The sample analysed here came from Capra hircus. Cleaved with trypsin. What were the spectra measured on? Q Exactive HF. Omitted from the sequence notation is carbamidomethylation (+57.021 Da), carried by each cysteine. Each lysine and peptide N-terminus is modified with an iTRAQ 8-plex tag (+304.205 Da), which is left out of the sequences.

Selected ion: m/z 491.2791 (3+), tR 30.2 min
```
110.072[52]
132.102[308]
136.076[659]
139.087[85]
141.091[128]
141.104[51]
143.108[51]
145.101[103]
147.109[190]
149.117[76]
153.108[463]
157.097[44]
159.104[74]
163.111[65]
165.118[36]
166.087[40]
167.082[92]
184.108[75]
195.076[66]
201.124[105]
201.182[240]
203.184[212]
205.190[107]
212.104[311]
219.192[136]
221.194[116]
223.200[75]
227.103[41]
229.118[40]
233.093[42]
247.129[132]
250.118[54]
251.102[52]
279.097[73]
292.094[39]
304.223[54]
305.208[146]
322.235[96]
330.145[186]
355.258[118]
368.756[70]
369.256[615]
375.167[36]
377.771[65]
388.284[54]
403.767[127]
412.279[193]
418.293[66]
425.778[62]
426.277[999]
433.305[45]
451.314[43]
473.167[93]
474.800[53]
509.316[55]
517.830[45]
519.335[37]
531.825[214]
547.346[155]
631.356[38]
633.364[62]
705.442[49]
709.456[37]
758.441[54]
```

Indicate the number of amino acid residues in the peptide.
It has 7 residues.

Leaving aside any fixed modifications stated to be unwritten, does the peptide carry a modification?
No, nothing to report.

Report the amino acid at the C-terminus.
Leucine or isoleucine (L/I)

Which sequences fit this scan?
KNPNYDL
Posterior probability: 98%

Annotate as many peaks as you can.
132.102 (y1), 247.129 (y2), 369.256 (b1(2+)), 426.277 (b2(2+)), 474.800 (b3(2+)), 531.825 (b4(2+)), 229.118 (y2-18), 136.076 (immonium Y), 305.208 (whole tag)

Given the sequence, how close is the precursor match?
Computed m/z 491.2837, giving -9.3 ppm error.

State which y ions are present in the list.
y1 and y2.

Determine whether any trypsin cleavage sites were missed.
The number of missed sites is 1: after K1.

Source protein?
26S proteasome non-ATPase regulatory subunit 2 (PSMD2, A0A8C2PKU2), residues 1019 to 1025.